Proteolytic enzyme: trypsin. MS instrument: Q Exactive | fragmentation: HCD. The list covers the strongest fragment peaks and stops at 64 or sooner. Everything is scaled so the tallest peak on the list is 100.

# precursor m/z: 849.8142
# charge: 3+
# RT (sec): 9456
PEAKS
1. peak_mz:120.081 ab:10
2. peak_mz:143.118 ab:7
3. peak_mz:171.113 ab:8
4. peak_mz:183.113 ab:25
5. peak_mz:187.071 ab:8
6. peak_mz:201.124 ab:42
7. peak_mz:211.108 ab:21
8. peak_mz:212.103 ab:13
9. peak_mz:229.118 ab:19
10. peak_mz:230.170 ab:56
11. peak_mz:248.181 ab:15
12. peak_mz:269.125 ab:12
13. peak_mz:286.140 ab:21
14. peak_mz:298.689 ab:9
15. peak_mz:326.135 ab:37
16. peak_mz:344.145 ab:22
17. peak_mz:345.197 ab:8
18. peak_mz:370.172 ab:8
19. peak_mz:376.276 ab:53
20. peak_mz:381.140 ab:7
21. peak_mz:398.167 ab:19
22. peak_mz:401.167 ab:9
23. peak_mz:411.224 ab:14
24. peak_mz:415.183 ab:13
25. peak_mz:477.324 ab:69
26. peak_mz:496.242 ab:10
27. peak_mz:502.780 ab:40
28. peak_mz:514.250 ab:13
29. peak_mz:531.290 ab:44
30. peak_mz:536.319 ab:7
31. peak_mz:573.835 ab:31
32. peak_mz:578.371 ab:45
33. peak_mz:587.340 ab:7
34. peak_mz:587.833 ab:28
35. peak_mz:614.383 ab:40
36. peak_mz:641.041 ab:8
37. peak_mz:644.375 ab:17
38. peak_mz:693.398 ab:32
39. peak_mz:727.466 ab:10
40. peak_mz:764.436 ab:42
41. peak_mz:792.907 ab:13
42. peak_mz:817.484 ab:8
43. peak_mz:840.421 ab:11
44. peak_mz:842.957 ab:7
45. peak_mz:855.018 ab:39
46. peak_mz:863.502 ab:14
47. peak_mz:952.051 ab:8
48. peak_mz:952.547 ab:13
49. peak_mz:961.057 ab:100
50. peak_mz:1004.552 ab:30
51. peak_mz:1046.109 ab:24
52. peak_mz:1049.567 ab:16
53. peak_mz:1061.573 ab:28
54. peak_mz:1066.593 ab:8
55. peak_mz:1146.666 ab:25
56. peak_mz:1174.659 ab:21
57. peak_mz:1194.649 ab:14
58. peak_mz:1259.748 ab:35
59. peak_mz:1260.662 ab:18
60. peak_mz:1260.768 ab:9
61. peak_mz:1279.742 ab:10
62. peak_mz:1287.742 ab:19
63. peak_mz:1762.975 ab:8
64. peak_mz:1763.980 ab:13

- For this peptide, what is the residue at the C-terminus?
  K (lysine).

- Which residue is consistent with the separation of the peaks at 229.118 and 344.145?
  A residue mass of 115.027, that of aspartate (D), matches the observed gap of 115.027.

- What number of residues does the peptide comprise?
  It has 21 residues.

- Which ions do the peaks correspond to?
  y1	376.276
y2	477.324
y3	614.383
y4	727.466
y13^2+	855.018
y15^2+	961.057
y17^2+	1046.109
b2	229.118
b3	344.145
b5	514.250
y3-H2O^2+	298.689
y15-H2O^2+	952.051
y15-NH3^2+	952.547
b2-H2O	211.108
b3-H2O	326.135
b5-H2O	496.242
a2	201.124
internal-DIG	286.140
whole tag	230.170

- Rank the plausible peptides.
    EVDIGIPDATGRLEILQIHTK(tmt) (0.99)